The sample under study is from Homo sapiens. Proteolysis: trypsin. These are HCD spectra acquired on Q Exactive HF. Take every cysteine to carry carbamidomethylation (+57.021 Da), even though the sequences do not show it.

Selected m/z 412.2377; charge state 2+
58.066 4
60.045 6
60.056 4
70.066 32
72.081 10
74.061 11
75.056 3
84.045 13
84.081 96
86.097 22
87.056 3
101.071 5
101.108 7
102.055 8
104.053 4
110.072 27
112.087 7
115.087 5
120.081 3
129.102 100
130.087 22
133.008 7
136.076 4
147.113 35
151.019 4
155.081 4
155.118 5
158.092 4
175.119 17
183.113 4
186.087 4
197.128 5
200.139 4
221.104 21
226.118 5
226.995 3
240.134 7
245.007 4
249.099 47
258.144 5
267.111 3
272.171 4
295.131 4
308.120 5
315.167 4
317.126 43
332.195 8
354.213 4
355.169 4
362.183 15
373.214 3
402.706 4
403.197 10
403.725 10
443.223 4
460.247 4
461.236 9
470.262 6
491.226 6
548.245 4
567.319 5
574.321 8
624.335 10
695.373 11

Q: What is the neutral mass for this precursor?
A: The neutral mass is 822.461 Da, from (m/z − 1.00728) × 2.

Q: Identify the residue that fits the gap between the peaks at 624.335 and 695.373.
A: The difference is 71.038, which corresponds to alanine (A), residue mass 71.037.

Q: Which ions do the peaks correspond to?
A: y1 +K = 147.113; y3 +PE = 373.214; y4 +P = 470.262; y5 +P = 567.319; y6 +G = 624.335; y7 +A = 695.373; b2 +KA = 200.139; b4 +GP = 354.213; y1-H2O = 129.102; y1-NH3 = 130.087; y2-H2O = 258.144; b2-NH3 = 183.113; b3-NH3 = 240.134; a1 = 101.108; prec-NH3++ = 403.725; internal AGP = 226.118; immonium P = 70.066; immonium E-H2O = 84.045; immonium K-NH3 = 84.081; immonium E = 102.055

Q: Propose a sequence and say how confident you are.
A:
1. KAGPPPEK, 99%

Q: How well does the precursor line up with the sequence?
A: With a calculated m/z of 412.2373, the error comes to +1.1 ppm.

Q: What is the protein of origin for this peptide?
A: Heterogeneous nuclear ribonucleoprotein U-like protein 1 (HNRNPUL1, Q9BUJ2), residues 600 to 607.

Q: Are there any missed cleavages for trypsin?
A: Yes, 1: after K1.